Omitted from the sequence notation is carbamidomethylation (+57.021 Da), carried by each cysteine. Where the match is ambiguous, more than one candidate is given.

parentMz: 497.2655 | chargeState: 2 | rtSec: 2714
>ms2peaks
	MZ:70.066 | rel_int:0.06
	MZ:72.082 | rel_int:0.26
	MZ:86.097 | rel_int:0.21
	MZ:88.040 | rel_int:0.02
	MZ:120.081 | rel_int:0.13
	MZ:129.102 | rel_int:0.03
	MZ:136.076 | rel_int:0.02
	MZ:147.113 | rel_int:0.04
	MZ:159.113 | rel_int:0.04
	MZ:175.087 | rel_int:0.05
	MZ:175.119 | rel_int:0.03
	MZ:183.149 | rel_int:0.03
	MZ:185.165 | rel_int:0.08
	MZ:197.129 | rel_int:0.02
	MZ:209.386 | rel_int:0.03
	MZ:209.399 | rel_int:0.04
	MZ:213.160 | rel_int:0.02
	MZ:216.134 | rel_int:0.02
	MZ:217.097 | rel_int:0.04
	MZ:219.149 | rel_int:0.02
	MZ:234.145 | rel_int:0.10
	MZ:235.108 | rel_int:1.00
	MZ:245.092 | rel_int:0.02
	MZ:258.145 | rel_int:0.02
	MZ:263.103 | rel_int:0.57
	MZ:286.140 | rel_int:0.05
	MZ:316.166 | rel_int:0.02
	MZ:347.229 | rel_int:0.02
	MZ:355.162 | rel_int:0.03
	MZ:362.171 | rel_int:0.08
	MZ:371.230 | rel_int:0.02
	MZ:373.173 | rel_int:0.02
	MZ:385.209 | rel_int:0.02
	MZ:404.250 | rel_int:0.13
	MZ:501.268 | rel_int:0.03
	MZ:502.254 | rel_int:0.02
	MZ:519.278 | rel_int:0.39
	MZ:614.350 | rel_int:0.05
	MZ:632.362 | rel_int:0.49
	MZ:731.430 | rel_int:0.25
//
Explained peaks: 72.08 [immonium V]; 86.10 [immonium L/I]; 88.04 [a1]; 120.08 [immonium F]; 129.10 [y1-H2O]; 147.11 [y1]; 185.17 [int(VI-CO)]; 213.16 [int(VI)]; 216.13 [y2-H2O]; 234.15 [y2]; 235.11 [a2]; 245.09 [b2-H2O]; 258.15 [int(GLS)]; 263.10 [b2]; 286.14 [int(IN[Deamidated]G)]; 347.23 [y3]; 362.17 [b3]; 373.17 [int(N[Deamidated]GLS)]; 385.21 [int(VIN[Deamidated]G)]; 404.25 [y4]; 501.27 [y5-H2O]; 502.25 [y5-NH3]; 519.28 [y5]; 614.35 [y6-H2O]; 632.36 [y6]; 731.43 [y7]
Proposed peptides:
1. DFVIN[Deamidated]GLSK (almost certain)
PTMs: deamidation on N5
Formula: C45H72N10O15
Bonds covered: 7 of 8
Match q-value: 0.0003
Protein: Aspartate aminotransferase (aspC, Q55679)
Protein positions: 307-315
Species: Synechocystis sp.
Residues whose order the peaks leave open: D1-F2

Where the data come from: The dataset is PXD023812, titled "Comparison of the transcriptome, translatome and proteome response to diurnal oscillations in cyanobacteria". Derived from Synechocystis sp. PCC 6803 substr. GT-I. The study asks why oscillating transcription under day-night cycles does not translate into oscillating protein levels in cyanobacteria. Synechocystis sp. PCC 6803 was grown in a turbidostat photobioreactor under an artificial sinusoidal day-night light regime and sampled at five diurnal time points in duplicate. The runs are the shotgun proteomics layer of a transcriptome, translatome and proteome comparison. Experimental condition: strain: PCC 6803 substrain GT-I; material: cells; medium: BG-11; setting: turbidostat photobioreactor, artificial day-night light regime, 7% CO2. The protease used was trypsin. Run on Q Exactive HF, fragmented with HCD.